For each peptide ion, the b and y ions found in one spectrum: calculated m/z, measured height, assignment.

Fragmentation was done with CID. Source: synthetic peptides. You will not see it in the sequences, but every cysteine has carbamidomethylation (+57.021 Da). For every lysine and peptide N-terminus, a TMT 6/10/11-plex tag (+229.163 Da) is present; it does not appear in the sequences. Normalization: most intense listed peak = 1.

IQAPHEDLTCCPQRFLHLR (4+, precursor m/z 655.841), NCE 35
288.2030 (0.020) y2
343.2543 (0.060) b1
388.7345 (0.230) b5²⁺
425.2619 (0.020) y3
453.2558 (0.210) b6²⁺
462.9009 (0.020) y10³⁺
471.3128 (0.290) b2
485.2907 (0.010) y7²⁺
496.5835 (0.010) y11³⁺
510.7692 (0.360) b7²⁺
533.8171 (0.040) y8²⁺
534.2781 (0.030) y12³⁺
538.3460 (0.030) y4
542.3500 (0.660) b3
567.3113 (0.080) b8²⁺
613.8324 (0.090) y9²⁺
615.6346 (0.030) y14³⁺
617.8351 (0.060) b9²⁺
639.4027 (0.150) b4
645.9838 (0.060) b14³⁺
661.3210 (0.030) y15³⁺
685.4144 (0.090) y5
693.8477 (0.300) y10²⁺
695.0065 (0.180) b15³⁺
697.8504 (0.030) b10²⁺
717.3510 (0.030) y17³⁺
732.7012 (0.100) b16³⁺
744.3716 (0.400) y11²⁺
760.0371 (0.030) y18³⁺
776.4617 (0.050) b5
777.8657 (0.030) b11²⁺
778.3875 (0.120) b17³⁺
800.9136 (0.620) y12²⁺
816.0822 (0.080) b18³⁺
826.3922 (0.010) b12²⁺
841.5155 (0.020) y6
858.4271 (0.890) y13²⁺
890.4214 (0.010) b13²⁺
905.5042 (0.090) b6
922.9484 (1.000) y14²⁺
991.4778 (0.190) y15²⁺
1020.5312 (0.010) b7
1040.0042 (0.100) y16²⁺
1042.0062 (0.030) b15²⁺
1075.5227 (0.020) y17²⁺
1098.5482 (0.110) b16²⁺

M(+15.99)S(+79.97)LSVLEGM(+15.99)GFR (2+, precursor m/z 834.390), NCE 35
322.1874 (0.020) y2
377.2056 (0.110) b1
379.2088 (0.080) y3
462.7340 (0.020) y8²⁺
506.2500 (0.020) y9²⁺
526.2442 (0.040) y4
544.2040 (0.130) b2
562.7921 (0.020) y10²⁺
583.2657 (0.570) y5
646.2913 (0.270) y11²⁺
657.2880 (0.120) b3
712.3083 (0.320) y6
744.3201 (0.910) b4
825.3923 (1.000) y7
843.3885 (0.030) b5
924.4608 (0.370) y8
956.4725 (0.170) b6
1011.4928 (0.590) y9
1085.5151 (0.400) b7
1124.5769 (0.610) y10
1142.5366 (0.060) b8
1289.5720 (0.040) b9
1291.5752 (0.080) y11
1493.6619 (0.090) b11

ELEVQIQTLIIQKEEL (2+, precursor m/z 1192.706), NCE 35
359.2128 (0.070) b1
472.2969 (0.230) b2
601.3395 (0.510) b3
700.4079 (0.390) b4
722.4346 (0.010) y10²⁺
747.4450 (0.350) y4
828.4664 (0.580) b5
843.0060 (0.030) y12²⁺
875.5035 (0.340) y5
892.5402 (0.040) y13²⁺
941.5505 (0.610) b6
988.5876 (0.690) y6
998.1163 (0.280) b13²⁺
1013.6035 (0.080) y15²⁺
1062.6377 (0.840) b14²⁺
1069.6091 (0.570) b7
1101.6716 (0.750) y7
1127.1589 (1.000) b15²⁺
1170.6567 (0.380) b8
1214.7557 (0.290) y8
1283.7408 (0.280) b9
1315.8035 (0.410) y9
1396.8250 (0.510) b10
1443.8621 (0.650) y10
1509.9089 (0.300) b11
1556.9460 (0.510) y11
1637.9675 (0.140) b12
1685.0046 (0.610) y12
1784.0731 (0.370) y13
1913.1156 (0.240) y14

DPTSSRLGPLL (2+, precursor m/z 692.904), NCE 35
342.2387 (0.020) y3
345.1971 (0.520) b1
437.2350 (0.060) b6²⁺
493.7770 (0.020) b7²⁺
512.3442 (0.010) y5
522.2878 (0.030) b8²⁺
543.2976 (0.020) b3
570.8141 (0.030) b9²⁺
627.3562 (0.140) b10²⁺
630.3297 (0.030) b4
668.4454 (0.020) y6
717.3616 (0.020) b5
755.4774 (0.020) y7
842.5094 (0.030) y8
873.4628 (0.010) b6
943.5571 (0.020) y9
1040.6099 (1.000) y10
1043.5682 (0.020) b8

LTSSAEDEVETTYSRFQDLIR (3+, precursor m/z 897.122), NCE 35
288.2030 (0.010) y2
343.2543 (0.050) b1
401.2871 (0.290) y3
444.3019 (0.020) b2
474.2747 (0.020) y7²⁺
516.3140 (0.020) y4
531.3340 (0.030) b3
599.3224 (0.020) y9²⁺
618.3660 (0.070) b4
644.3726 (0.020) y5
649.8462 (0.010) y10²⁺
689.4031 (0.060) b5
700.3701 (0.150) y11²⁺
764.8914 (0.030) y12²⁺
791.4410 (0.050) y6
814.4255 (0.130) y13²⁺
818.4457 (0.100) b6
878.9468 (0.380) y14²⁺
933.4727 (0.150) b7
936.4603 (0.060) y15²⁺
949.9627 (0.020) b15²⁺
1000.9816 (0.050) y16²⁺
1023.4969 (0.030) b16²⁺
1034.5741 (0.030) y8
1036.5001 (0.050) y17²⁺
1062.5153 (0.120) b8
1080.0162 (0.060) y18²⁺
1087.5261 (0.060) b17²⁺
1123.5322 (0.070) y19²⁺
1145.0397 (1.000) b18²⁺
1161.5836 (0.040) b9
1174.0560 (0.130) y20²⁺
1197.6375 (0.010) y9
1201.5817 (0.080) b19²⁺
1258.1237 (0.150) b20²⁺
1290.6262 (0.060) b10
1391.6740 (0.020) b11

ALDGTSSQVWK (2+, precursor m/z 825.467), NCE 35
301.2073 (0.110) b1
376.2757 (0.130) y1
414.2914 (0.110) b2
529.3184 (0.950) b3
532.8005 (0.020) y7²⁺
562.3550 (0.150) y2
586.3398 (0.040) b4
661.4235 (0.070) y3
675.3668 (0.030) y10²⁺
687.3875 (0.050) b5
774.4195 (0.090) b6
789.4821 (0.050) y4
861.4515 (0.020) b7
876.5141 (0.040) y5
963.5461 (0.050) y6
989.5101 (0.060) b8
1064.5938 (0.030) y7
1088.5785 (0.090) b9
1121.6152 (1.000) y8
1236.6422 (0.170) y9
1274.6578 (0.050) b10
1349.7262 (0.050) y10

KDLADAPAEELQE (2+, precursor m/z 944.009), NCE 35
389.2031 (0.010) y3
585.3502 (0.060) b7²⁺
587.4281 (0.050) b1
620.8687 (0.080) b8²⁺
685.3900 (0.220) b9²⁺
702.4550 (0.250) b2
749.9113 (0.700) b10²⁺
806.4534 (0.700) b11²⁺
815.3781 (0.430) y7
870.4826 (0.950) b12²⁺
886.4153 (0.440) y8
1001.4422 (1.000) y9
1072.4794 (0.430) y10
1169.6930 (0.010) b7
1185.5634 (0.050) y11
1240.7301 (0.070) b8
1369.7727 (0.070) b9
1498.8153 (0.080) b10
1611.8994 (0.080) b11

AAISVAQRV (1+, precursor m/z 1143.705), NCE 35
372.2444 (0.290) b2
402.2459 (0.020) y3
473.2831 (0.060) y4
485.3285 (0.520) b3
572.3605 (1.000) b4
659.3835 (0.070) y6
671.4290 (0.690) b5
742.4661 (0.770) b6
772.4676 (0.050) y7
843.5047 (0.080) y8
870.5247 (0.690) b7
1026.6257 (0.920) b8

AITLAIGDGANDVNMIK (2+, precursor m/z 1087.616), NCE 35
376.2757 (0.240) y1
414.2914 (0.140) b2
489.3598 (0.080) y2
515.3391 (0.250) b3
620.4003 (0.080) y3
628.4232 (0.420) b4
699.4603 (0.870) b5
734.4432 (0.200) y4
773.9084 (0.010) y13²⁺
812.5443 (0.650) b6
830.4505 (0.020) y14²⁺
833.5116 (0.300) y5
869.5658 (0.210) b7
948.5386 (0.080) y6
984.5927 (0.900) b8
1041.6141 (0.110) b9
1062.5815 (0.130) y7
1112.6512 (0.070) b10
1133.6187 (0.110) y8
1190.6400 (1.000) y9
1226.6942 (0.040) b11
1305.6670 (0.170) y10
1341.7212 (0.210) b12
1362.6885 (0.760) y11
1440.7896 (0.080) b13
1475.7726 (0.320) y12
1546.8097 (0.190) y13
1554.8325 (0.030) b14
1659.8937 (0.070) y14
1685.8730 (0.050) b15
1760.9414 (0.110) y15
1798.9570 (0.160) b16
1874.0255 (0.050) y16

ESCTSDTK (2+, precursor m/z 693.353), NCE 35
359.2128 (0.120) b1
376.2757 (0.080) y1
446.2448 (0.070) b2
470.7340 (0.020) y6²⁺
477.3234 (0.980) y2
514.2500 (0.020) y7²⁺
592.3503 (0.070) y3
606.2755 (0.130) b3
707.3232 (0.030) b4
780.4301 (0.080) y5
794.3552 (0.060) b5
909.3821 (1.000) b6
940.4607 (0.060) y6
1010.4298 (0.050) b7
1027.4928 (0.250) y7